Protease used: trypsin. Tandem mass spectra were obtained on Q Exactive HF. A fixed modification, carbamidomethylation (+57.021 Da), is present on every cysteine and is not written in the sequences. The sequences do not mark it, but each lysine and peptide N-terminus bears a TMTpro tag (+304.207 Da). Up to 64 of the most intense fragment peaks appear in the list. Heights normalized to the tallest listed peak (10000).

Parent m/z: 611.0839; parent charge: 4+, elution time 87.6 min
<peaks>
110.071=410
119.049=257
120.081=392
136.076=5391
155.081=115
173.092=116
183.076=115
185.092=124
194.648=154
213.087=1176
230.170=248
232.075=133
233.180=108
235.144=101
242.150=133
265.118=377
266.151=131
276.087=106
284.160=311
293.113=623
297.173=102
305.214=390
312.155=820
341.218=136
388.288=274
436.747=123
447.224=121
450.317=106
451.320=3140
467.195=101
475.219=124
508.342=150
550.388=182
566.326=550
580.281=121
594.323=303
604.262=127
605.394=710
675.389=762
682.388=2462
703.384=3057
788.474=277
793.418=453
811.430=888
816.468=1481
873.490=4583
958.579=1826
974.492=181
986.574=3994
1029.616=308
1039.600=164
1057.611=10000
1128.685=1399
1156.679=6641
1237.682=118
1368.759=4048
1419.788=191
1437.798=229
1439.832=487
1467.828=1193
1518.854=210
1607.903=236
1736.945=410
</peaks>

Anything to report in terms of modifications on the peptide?
No, none to report.

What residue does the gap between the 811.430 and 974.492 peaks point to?
The spacing of 163.062 matches tyrosine (Y), whose residue mass is 163.063.

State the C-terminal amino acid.
That is lysine (K).

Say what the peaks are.
451.32 -> y1 | 682.39 -> y3 | 811.43 -> y4 | 974.49 -> y5 | 566.33 -> b3 | 703.38 -> b4 | 816.47 -> b5 | 873.49 -> b6 | 986.57 -> b7 | 1057.61 -> b8 | 1156.68 -> b9 | 1368.76 -> b11 | 1467.83 -> b12 | 594.32 -> y2-NH3 | 793.42 -> y4-H2O | 1039.60 -> b8-H2O | 675.39 -> a4 | 788.47 -> a5 | 958.58 -> a7 | 1029.62 -> a8 | 1128.69 -> a9 | 1439.83 -> a12 | 185.09 -> internal PD-CO | 213.09 -> internal PD | 232.08 -> internal AC | 242.15 -> internal GIA | 265.12 -> internal YE-CO | 293.11 -> internal YE | 312.16 -> internal VPD | 341.22 -> internal GIAV | 475.22 -> internal PDVY | 604.26 -> internal PDVYE | 110.07 -> imm(H) | 120.08 -> imm(F) | 136.08 -> imm(Y) | 305.21 -> tag ion

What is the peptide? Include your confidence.
GFGHIGIAVPDVYEACK
Chance of being right: 0.99

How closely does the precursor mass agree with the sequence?
From the calculated m/z, 611.0840, an error of -0.2 ppm follows.